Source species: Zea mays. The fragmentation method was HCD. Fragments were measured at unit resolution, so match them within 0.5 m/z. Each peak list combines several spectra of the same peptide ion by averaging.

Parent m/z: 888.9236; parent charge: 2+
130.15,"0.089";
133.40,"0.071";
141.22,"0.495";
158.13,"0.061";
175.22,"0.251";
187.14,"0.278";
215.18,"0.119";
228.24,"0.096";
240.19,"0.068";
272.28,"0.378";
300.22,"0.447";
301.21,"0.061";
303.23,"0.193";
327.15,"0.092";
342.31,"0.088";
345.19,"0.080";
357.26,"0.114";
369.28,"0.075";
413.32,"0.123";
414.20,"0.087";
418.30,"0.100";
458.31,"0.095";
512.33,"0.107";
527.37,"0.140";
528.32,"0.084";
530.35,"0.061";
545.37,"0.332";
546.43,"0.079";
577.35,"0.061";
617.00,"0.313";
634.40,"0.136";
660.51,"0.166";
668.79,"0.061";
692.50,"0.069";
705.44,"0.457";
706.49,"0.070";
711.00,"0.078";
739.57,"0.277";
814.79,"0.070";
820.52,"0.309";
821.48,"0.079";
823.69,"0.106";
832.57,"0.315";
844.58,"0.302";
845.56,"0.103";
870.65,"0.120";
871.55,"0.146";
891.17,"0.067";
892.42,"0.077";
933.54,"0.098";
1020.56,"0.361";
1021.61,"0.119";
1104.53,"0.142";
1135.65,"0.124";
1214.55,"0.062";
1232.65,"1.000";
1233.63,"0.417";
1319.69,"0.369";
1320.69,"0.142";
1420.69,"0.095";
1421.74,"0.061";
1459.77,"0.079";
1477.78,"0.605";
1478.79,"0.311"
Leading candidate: IWGTSPDSIDASEDRK
Probability: 0.99
Next best: none found
Mods: none; Elemental formula: C75H117N21O29; Calculated monoisotopic mass: 1775.8326 Da; Bond coverage: 13 of 15; Stretches of unproven order: S12-E13, R15-K16
Interpreted peaks: 303.23 -> y2, 418.30 -> y3, 634.40 -> y5, 705.44 -> y6, 820.52 -> y7, 933.54 -> y8, 1020.56 -> y9, 1135.65 -> y10, 1232.65 -> y11, 617.00 -> y11²⁺, 1319.69 -> y12, 660.51 -> y12²⁺, 1420.69 -> y13, 711.00 -> y13²⁺, 1477.78 -> y14, 832.57 -> y15²⁺, 300.22 -> b2, 357.26 -> b3, 458.31 -> b4, 545.37 -> b5, 844.58 -> b8, 130.15 -> y1-NH3, 530.35 -> y4-NH3, 1214.55 -> y11-H2O, 1459.77 -> y14-H2O, 823.69 -> y15-H2O²⁺, 527.37 -> b5-H2O, 272.28 -> a2, 739.57 -> y14²⁺ or b7-H2O, 546.43 -> b5 isotope, 706.49 -> y6 isotope, 821.48 -> y7 isotope, 845.56 -> b8 isotope, 1021.61 -> y9 isotope, 1233.63 -> y11 isotope, 1320.69 -> y12 isotope, 1421.74 -> y13 isotope, 1478.79 -> y14 isotope